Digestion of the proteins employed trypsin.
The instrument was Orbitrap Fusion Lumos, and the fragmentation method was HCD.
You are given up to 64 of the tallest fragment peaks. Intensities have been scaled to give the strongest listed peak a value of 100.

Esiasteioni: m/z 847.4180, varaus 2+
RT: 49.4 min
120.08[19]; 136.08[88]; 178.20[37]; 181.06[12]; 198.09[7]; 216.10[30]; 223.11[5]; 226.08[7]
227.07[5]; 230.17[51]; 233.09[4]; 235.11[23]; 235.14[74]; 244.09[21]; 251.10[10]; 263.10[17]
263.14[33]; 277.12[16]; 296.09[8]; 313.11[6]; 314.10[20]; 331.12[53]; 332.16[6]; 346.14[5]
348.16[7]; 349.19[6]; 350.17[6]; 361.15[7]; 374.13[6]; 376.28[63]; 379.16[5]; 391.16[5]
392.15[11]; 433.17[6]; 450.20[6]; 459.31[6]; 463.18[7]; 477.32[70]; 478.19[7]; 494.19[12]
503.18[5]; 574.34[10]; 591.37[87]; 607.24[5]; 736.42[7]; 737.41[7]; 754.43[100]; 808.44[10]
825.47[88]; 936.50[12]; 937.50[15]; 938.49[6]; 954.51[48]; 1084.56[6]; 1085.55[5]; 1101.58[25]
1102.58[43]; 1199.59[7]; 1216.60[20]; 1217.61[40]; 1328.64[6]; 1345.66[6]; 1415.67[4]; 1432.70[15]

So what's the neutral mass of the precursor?
1692.821 Da, from (m/z − 1.00728) × 2.

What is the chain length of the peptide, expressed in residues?
12 amino acid residues.

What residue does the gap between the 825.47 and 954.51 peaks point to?
Subtraction gives 129.04, which matches the residue mass of glutamate (E) (129.04).

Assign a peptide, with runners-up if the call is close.
VYSQDFEAYNTK[+229.1629], very strong

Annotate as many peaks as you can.
ion	m/z
y1	376.28
y2	477.32
y3	591.37
y4	754.43
y5	825.47
y6	954.51
y7	1101.58
y8	1216.60
b2	263.14
b3	350.17
y2-H2O	459.31
y3-NH3	574.34
y4-H2O	736.42
y4-NH3	737.41
y5-NH3	808.44
y6-H2O	936.50
b3-H2O	332.16
a2	235.14
SQ-H2O internal	198.09
SQ internal	216.10
YS-CO internal	223.11
YS-H2O internal	233.09
AY internal	235.11
QD internal	244.09
YS internal	251.10
DF internal	263.10
FE internal	277.12
SQD-H2O internal	313.11
SQD internal	331.12
FEA internal	348.16
YSQ-H2O internal	361.15
DFE-H2O internal	374.13
YSQ internal	379.16
QDF internal	391.16
DFE internal	392.15
AYNT internal	450.20
DFEA internal	463.18
SQDF internal	478.19
YSQD internal	494.19
Imm-F	120.08
Imm-Y	136.08
cleaved tag	230.17